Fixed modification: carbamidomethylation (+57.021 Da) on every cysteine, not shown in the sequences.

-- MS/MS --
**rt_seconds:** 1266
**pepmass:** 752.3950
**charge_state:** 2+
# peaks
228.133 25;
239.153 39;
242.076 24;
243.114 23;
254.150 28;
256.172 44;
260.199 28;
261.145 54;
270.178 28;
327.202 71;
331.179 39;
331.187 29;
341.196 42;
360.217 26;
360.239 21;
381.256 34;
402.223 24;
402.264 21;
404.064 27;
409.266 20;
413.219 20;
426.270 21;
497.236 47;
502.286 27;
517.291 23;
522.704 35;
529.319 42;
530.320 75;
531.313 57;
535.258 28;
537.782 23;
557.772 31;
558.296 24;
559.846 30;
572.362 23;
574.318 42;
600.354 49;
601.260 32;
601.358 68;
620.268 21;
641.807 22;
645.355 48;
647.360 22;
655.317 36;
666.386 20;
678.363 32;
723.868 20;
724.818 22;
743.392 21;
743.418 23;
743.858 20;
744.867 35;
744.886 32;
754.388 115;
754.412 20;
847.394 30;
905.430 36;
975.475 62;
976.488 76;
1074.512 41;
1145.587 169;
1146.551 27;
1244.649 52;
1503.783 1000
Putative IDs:
1. MKVAVAGDSAGEGLAK 0.99
Molecular formula: C63H110N18O22S | Explained intensity: 54% | Source protein: D-erythrulose-4-phosphate isomerase (eryI, Q9ZB26) | Organism: Brucella abortus | Stretches of unproven order: M1-K2, G7-S9, E12-K16
Fragment ions:
prec	1503.783
y13	1145.587
b8-H2O	754.388
y11	975.475
y14	1244.649
b6	600.354
y7	645.355
b5	529.319
b3-H2O	341.196
y6	574.318
y15-NH3²⁺	678.363
int VAG	228.133
y12²⁺	537.782
a6	572.362
b2-NH3	243.114
y5	517.291
prec-H2O²⁺	743.392
b4-NH3	413.219

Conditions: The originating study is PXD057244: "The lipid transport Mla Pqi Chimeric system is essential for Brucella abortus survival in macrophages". Biological source: Brucella abortus. The digestion used trypsin. The spectra were recorded on timsTOF Pro.